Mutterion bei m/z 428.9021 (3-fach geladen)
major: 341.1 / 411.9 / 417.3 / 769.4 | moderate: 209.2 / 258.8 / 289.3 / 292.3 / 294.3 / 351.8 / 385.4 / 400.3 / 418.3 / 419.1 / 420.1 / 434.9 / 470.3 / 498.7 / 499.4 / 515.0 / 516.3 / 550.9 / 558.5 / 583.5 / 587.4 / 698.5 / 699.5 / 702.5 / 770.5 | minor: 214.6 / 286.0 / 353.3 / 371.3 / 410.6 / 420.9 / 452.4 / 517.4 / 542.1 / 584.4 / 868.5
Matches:
1) LAGEVLDAVQNR (confident)
Modifications: none
Chemical formula: C54H93N17O19
Calculated mass: 1283.6834 Da
Error: +0.9 ppm
Intensity explained: 80%
Neutral mass: 1283.684 Da
Peak assignments: 209.2 -> y3(2+); 258.8 -> y4(2+); 289.3 -> y2; 292.3 -> b6(2+); 294.3 -> y5(2+); 341.1 -> b7-H2O(2+); 351.8 -> y6(2+); 353.3 -> b4-H2O; 371.3 -> b4; 385.4 -> b8(2+); 400.3 -> y3-NH3; 417.3 -> y3; 418.3 -> y3 iso1; 434.9 -> b9(2+); 470.3 -> b5; 498.7 -> b10(2+); 516.3 -> y4; 517.4 -> y4 iso1; 550.9 -> y10(2+); 583.5 -> b6; 584.4 -> b6 iso1; 587.4 -> y5; 698.5 -> b7; 699.5 -> b7 iso1; 702.5 -> y6; 769.4 -> b8; 770.5 -> b8 iso1; 868.5 -> b9

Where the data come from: Species listed for the study: Bathymodiolus thermophilus and Bathymodiolus azoricus. Recorded for this sample: material: gill tissue. Digested with trypsin. Fragment masses are of low resolution, good to about 0.5 m/z.